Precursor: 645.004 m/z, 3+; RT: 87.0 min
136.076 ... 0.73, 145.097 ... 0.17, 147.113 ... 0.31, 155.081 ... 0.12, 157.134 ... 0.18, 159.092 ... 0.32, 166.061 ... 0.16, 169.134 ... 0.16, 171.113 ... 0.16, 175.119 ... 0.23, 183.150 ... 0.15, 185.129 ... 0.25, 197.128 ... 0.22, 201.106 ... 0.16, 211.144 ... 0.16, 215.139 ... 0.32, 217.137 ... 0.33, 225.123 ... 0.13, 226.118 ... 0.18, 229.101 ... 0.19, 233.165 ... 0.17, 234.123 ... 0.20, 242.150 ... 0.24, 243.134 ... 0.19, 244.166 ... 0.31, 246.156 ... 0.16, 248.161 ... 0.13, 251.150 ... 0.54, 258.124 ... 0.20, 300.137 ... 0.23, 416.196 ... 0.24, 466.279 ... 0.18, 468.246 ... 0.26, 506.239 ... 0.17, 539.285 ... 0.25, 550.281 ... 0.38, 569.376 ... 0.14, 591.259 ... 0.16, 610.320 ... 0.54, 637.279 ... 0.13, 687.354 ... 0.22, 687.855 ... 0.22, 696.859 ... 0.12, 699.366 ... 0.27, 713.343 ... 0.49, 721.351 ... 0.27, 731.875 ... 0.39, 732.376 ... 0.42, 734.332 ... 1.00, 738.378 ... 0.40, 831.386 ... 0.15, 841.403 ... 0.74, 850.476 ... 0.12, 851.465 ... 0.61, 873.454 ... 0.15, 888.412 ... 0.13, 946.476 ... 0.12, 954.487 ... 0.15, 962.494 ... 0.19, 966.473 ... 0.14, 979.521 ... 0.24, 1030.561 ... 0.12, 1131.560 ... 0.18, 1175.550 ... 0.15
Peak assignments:
ion	m/z
y1+	147.113
y4+	468.246
y5+	539.285
y6+	610.320
y7+	738.378
y8+	851.465
y9+	979.521
b2+	251.150
b5+	550.281
b6+	713.343
b7+	841.403
b8+	954.487
y7-NH3+	721.351
y9-NH3+	962.494
int PMA	300.137
int PMAYQ	591.259
immonium Y	136.076
Rank 1: IHPMAYQLQLQAASSFK
Confidence: 0.99
PTMs: none | Formula: C88H137N23O24S | Backbone bonds with an ion: 11 of 16

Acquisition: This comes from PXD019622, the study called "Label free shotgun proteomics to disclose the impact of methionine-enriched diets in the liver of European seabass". This sample is of Dicentrarchus labrax origin. The peptides result from digestion with trypsin. Note that the instrument was Q Exactive.